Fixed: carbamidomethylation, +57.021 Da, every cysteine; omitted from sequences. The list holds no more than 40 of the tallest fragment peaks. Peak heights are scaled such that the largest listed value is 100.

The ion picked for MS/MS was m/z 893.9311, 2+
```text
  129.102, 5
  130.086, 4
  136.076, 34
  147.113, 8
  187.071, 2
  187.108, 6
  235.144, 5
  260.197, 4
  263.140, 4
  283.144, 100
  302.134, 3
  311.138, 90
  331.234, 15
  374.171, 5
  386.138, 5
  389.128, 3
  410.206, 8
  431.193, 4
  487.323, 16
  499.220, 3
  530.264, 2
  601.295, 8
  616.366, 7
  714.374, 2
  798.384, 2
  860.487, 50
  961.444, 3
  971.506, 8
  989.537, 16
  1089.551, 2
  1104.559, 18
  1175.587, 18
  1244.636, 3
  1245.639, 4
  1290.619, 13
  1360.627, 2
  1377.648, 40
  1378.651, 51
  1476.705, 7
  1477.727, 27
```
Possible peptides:
#1 FYVSDADEPFEGVALK - 0.99
PTMs: none
Theoretical neutral mass: 1785.8461 Da
Share of listed intensity explained: 89%
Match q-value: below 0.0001
Source protein: Uncharacterized protein (SMACR_04197, A0A8S8ZMU5)
Species: Sordaria macrospora
Matched peaks: {"y1-H2O": 129.102, "y1-NH3": 130.086, "immonium Y": 136.076, "y1": 147.113, "DA internal": 187.071, "VS internal": 187.108, "YV-CO internal": 235.144, "y2": 260.197, "YV internal": 263.140, "a2": 283.144, "VSD internal": 302.134, "b2": 311.138, "y3": 331.234, "EPF internal": 374.171, "SDAD internal": 389.128, "b3": 410.206, "PFEG internal": 431.193, "y5": 487.323, "PFEGV internal": 530.264, "PFEGVA internal": 601.295, "y6": 616.366, "y8": 860.487, "y9": 989.537, "y10": 1104.559, "y11": 1175.587, "y12": 1290.619, "y13-NH3": 1360.627, "y13": 1377.648, "y13 13C": 1378.651}

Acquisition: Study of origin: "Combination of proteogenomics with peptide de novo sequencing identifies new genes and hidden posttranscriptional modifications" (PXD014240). Sampled organism(s): Sordaria macrospora. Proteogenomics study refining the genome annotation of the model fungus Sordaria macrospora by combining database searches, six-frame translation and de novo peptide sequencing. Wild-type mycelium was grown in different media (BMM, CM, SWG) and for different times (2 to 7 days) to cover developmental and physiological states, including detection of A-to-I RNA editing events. Sample details: strain: R19027 (wild type); genotype: wild type; genome: PRJNA391581; material: mycelium; time: 7 days; medium: BMM liquid medium; method: trypsin digestion, pH 8. The proteins had been digested by trypsin.